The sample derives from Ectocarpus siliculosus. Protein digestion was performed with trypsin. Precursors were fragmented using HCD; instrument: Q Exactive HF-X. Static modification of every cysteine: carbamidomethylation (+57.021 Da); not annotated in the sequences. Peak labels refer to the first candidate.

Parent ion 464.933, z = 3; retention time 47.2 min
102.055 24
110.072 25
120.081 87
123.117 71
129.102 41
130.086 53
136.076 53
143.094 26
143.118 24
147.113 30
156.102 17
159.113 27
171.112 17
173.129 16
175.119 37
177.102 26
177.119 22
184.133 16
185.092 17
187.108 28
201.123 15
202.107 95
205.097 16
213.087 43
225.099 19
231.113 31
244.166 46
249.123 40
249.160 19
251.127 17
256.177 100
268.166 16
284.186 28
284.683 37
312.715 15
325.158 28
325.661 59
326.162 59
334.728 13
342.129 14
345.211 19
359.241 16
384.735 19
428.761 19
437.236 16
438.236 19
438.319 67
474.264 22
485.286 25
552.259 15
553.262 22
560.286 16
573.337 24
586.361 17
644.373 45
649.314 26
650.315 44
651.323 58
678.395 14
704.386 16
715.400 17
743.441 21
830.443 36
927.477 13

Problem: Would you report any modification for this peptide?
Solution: No reportable modification.

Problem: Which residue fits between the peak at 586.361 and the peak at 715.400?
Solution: It works out to 129.039, which fits glutamate (E) (residue mass 129.043).

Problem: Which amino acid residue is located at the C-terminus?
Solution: K (lysine).

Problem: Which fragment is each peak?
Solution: imm E at 102.055, b2-NH3++ at 120.081, y1-H2O at 129.102, y1-NH3 at 130.086, y1 at 147.113, b3++ at 177.119, y2 at 244.166, b2 at 256.177, internal PDE at 342.129, y3 at 345.211, y5 at 586.361, b6 at 678.395, y6 at 715.400, y8 at 927.477

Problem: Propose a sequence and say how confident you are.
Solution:
1) RVPLPDELQTPK [99%]

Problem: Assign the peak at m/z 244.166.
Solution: m/z 244.166 is assigned as y2, that is, the last 2 residues (PK), charge 1+.